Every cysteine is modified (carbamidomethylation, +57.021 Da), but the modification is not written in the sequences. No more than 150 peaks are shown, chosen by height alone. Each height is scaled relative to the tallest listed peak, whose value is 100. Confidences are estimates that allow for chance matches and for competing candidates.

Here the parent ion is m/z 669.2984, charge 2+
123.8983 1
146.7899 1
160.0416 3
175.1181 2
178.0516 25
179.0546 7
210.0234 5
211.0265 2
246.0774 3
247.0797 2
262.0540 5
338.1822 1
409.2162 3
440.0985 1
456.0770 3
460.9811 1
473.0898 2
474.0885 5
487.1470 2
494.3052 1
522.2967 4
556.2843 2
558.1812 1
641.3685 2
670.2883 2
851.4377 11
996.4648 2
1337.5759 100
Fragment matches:
175.1181	y1
851.4377	y7
487.1470	b4
558.1812	b5
Candidates, best first:
- (-17.03)-QMEDAYQGTRR (prob. 90%)
Mods: cyclisation to pyroglutamate on the N-terminus
Calculated monoisotopic mass: 1336.5830 Da
Share of listed intensity explained: 8%
Cleavages seen: 3 of 10
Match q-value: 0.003
Protein: NKAP domain containing 1 (Nkapd1, E9PUQ3)
Measured neutral mass: 1336.582 Da
Residues the ladder does not order: Q1-D4, Y6-R10

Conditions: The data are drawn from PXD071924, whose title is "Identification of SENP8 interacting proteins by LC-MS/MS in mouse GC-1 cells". The sample was taken from Mus musculus. Sample details: strain: GC-1 spermatogonial cell line; material: cell lysate; genotype: Flag-SENP8 overexpression; extract: anti-Flag immunoprecipitation, in-gel digest. Proteolysis: trypsin. Instrument: Orbitrap Fusion Lumos. Where isotope peaks gave a fragment's charge, it was converted to its singly charged m/z.